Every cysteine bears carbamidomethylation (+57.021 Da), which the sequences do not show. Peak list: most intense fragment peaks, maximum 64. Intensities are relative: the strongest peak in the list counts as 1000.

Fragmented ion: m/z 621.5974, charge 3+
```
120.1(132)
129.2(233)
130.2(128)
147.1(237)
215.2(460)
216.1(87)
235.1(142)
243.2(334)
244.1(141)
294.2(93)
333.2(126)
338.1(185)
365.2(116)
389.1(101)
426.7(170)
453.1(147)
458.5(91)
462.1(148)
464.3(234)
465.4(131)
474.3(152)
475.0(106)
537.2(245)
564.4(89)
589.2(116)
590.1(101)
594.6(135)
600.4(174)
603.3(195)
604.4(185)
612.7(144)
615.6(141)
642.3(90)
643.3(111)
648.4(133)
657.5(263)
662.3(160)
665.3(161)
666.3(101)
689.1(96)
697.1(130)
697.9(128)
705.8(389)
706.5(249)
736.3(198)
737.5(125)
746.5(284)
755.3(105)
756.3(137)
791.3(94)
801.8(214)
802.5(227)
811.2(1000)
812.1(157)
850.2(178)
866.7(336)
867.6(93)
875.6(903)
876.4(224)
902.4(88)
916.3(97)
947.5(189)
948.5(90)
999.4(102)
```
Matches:
- M(+15.99)W(+3.99)DPHNDPNAQGDAFK (90%)
Modifications: oxidation on M1 and oxidation to kynurenine on W2
Elemental formula: C79H111N23O28S
Monoisotopic mass: 1861.7690 Da
Mass error: +0.8 ppm
Intensity explained: 25%
Bond coverage: 10 of 15
Protein's organism: Mus musculus
Measured neutral mass: 1861.770 Da
Stretches of unproven order: M1-W2, H5-D7, P8-N9, G12-D13
Marked peaks: imm(F) 120.1, y1 147.1, y2 294.2, y6(2+) 333.2, b2 338.1, y3 365.2, b3 453.1, y9(2+) 474.3, y5 537.2, b9(2+) 564.4, p-H2O(3+) 615.6, y12(2+) 657.5, y6 665.3, y13(2+) 705.8, y7 736.3, b7 916.3, y9 947.5, y9 M+1 948.5

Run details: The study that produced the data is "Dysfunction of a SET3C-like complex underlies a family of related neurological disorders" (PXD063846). The sample derives from Mus musculus. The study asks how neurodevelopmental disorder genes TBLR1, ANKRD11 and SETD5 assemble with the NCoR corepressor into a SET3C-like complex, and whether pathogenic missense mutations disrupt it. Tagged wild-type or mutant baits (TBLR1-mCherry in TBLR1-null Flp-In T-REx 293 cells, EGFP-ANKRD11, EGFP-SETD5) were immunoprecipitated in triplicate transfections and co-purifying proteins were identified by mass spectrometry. Proteolysis was carried out with trypsin. Fragmentation type: HCD. Fragments were measured at unit resolution, so match them within 0.5 m/z.